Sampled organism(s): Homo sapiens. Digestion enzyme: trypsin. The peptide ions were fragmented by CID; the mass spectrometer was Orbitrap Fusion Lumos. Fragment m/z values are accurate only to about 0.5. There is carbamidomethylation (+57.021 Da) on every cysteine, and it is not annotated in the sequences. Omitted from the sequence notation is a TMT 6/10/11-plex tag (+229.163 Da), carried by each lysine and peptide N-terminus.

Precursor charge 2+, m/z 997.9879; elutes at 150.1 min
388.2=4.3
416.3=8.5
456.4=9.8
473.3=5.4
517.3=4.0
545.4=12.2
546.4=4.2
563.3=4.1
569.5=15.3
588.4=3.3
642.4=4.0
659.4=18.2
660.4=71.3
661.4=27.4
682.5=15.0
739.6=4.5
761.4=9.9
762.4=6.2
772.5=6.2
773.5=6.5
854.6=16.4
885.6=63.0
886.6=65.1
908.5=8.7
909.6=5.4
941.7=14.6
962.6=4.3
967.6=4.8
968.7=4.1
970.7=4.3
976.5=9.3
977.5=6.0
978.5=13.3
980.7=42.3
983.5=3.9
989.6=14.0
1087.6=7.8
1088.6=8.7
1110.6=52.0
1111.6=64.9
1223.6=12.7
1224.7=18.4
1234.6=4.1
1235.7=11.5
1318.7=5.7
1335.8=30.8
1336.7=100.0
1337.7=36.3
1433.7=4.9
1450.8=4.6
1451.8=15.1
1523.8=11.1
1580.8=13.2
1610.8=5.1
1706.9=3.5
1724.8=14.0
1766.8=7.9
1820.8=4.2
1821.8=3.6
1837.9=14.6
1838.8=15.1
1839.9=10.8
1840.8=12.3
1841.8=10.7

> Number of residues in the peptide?
15 amino acid residues.

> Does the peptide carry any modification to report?
No, none to report.

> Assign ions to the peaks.
388.2 a2; 416.3 b2; 456.4 y4-NH3; 473.3 y4; 517.3 a3; 545.4 b3; 546.4 b3 13C; 659.4 y5; 660.4 b4; 661.4 b4 13C; 761.4 b5; 762.4 b5 13C; 772.5 y6; 885.6 y7; 908.5 b6; 909.6 b6 13C; 978.5 b7-NH3; 983.5 y8-NH3; 1087.6 y9; 1110.6 b8; 1223.6 b9; 1234.6 y10; 1335.8 y11; 1336.7 b10; 1337.7 b10 13C; 1433.7 y12-NH3; 1450.8 y12; 1706.9 b13-NH3; 1820.8 b14; 1821.8 b14 13C

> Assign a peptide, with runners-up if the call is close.
GEEDTFSDLIWSNPR [0.99]

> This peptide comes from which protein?
Ankyrin repeat and LEM domain-containing protein 2 (ANKLE2, Q86XL3), residues 320 to 334.

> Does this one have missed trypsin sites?
It has none.